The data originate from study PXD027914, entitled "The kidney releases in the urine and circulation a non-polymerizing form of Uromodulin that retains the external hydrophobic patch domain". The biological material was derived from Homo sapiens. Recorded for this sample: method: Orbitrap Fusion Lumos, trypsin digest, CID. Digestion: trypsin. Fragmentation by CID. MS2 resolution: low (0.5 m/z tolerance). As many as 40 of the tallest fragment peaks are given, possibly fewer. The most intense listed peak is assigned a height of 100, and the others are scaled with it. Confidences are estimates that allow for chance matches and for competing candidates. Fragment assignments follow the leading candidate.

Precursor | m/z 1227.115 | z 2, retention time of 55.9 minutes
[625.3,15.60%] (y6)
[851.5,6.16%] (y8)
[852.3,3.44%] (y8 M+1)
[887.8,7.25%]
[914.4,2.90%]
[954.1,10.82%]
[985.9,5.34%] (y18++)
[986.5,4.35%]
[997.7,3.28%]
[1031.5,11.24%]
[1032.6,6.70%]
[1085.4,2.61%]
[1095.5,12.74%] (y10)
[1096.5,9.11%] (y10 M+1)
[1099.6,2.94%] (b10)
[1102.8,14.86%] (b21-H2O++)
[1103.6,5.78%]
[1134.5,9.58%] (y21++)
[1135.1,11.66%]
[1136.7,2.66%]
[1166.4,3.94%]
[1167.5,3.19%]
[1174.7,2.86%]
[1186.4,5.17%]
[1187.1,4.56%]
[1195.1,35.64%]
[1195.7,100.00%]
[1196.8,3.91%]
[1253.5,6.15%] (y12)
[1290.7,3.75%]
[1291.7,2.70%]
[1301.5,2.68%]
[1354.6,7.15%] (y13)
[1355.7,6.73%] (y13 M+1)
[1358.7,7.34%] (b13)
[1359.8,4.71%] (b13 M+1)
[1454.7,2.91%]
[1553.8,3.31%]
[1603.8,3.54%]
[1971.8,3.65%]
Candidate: GQPLSPEKYVTSAPM(ox)PEPQAPGR
Reliability: 0.90
Modified residues: oxidation on M15 | Elemental formula: C107H169N29O35S | Monoisotopic mass: 2452.2057 Da | Matched intensity: 31% | Backbone bonds with an ion: 7 of 22 | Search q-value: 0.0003 | From protein: Immunoglobulin heavy constant mu (IGHM, P01871) | Position in protein: 369-391 | Taxon: Homo sapiens | Measured neutral mass: 2452.215 Da | Order not fixed by the main ion series: G1-Q2, P3-S5, P6-V10, S12-A13, P14-M15, P16-E17, P18-R23